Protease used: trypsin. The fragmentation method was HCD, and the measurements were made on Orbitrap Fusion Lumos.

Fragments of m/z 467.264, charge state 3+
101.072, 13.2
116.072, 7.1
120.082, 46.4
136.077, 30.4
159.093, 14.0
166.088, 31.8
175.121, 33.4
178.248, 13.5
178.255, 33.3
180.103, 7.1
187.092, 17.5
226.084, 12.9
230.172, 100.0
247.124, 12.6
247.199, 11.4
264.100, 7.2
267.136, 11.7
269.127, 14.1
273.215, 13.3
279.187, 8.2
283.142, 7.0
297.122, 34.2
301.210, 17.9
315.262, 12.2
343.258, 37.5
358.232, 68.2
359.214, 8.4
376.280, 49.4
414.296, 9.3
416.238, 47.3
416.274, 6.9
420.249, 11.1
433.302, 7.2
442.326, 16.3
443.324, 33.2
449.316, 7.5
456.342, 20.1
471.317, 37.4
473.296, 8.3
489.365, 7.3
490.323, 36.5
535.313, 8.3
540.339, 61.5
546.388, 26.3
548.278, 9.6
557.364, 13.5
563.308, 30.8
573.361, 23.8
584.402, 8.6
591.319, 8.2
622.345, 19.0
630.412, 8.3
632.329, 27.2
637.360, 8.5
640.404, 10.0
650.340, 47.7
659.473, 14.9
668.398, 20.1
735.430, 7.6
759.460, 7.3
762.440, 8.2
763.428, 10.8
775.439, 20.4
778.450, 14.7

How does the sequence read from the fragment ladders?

The precursor ion at m/z 467.264 carries charge 3+, so its neutral mass is 1398.770 Da.

y series, C-terminal end first, starting from the mass of water plus a proton (19.018):
y1 376.280: +357.262 = K(+229.16)
y2 490.323: +114.043 = N
y3 637.360: +147.037 = M(+15.99)
Last y ion to MH+: 762.42 = residues left unassigned

Starting from a proton (1.007), the b series reads from the N-terminus:
b1 301.210: +300.203 = A with the terminal +229.16
b2 416.238: +115.028 = D
b3 563.308: +147.070 = F
b4 650.340: +87.032 = S
b5 763.428: +113.088 = L/I
(MH+ - H2O) less the final b ion: 618.34 = residues left unassigned

The peptide comes out as [+229.1629]-ADFSLM[+15.9949]NK[+229.1629], calculated mass 1398.758 Da. Telling L from I takes more than these masses.

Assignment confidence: high
Matched peaks: 120.082 = imm(F) | 230.172 = tag ion | 273.215 = a1 | 301.210 = b1 | 376.280 = y1 | 416.238 = b2 | 473.296 = y2-NH3 | 490.323 = y2 | 535.313 = a3 | 563.308 = b3 | 573.361 = y3-CH4SO | 622.345 = a4 | 632.329 = b4-H2O | 637.360 = y3 | 650.340 = b4 | 735.430 = a5 | 763.428 = b5